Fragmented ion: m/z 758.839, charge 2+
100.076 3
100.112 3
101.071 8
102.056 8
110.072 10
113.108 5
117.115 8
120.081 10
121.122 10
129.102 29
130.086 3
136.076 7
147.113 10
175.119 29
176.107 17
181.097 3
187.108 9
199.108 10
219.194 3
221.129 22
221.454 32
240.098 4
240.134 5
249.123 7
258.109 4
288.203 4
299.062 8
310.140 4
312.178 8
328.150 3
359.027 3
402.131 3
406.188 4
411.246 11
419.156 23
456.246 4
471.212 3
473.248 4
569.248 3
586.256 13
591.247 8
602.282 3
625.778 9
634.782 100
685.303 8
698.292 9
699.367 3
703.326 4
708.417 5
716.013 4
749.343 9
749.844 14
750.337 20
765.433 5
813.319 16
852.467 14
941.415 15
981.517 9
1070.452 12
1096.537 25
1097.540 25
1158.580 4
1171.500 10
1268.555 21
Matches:
* FTPTEKDEYAC[Carbamidomethyl]R (0.99)
PTMs: carbamidomethylation on C11; Share of listed intensity explained: 51%; From protein: Beta-2-microglobulin (B2M, P61769); Measured neutral mass: 1515.663 Da
Labelled peaks:
175.119,y1
406.188,y3
569.248,y4
698.292,y5
813.319,y6
941.415,y7
471.212,y7^2
1070.452,y8
1171.500,y9
586.256,y9^2
1268.555,y10
634.782,y10^2
685.303,y11^2
249.123,b2
625.778,y10-H2O^2
221.129,a2
749.844,precursor-H2O^2
750.337,precursor-NH3^2
181.097,int. TP-H2O
199.108,int. TP
310.140,int. PTE-H2O
328.150,int. PTE
456.246,int. PTEK
102.056,imm E
120.081,imm F
136.076,imm Y

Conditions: Sampled organism(s): Homo sapiens. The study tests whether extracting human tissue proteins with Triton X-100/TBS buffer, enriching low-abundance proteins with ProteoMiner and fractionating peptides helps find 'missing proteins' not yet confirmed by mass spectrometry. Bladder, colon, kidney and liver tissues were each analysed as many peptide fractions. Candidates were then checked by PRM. Experimental condition: material: kidney tissue; method: LC-MS/MS, Q Exactive HF. The fragments were produced by HCD.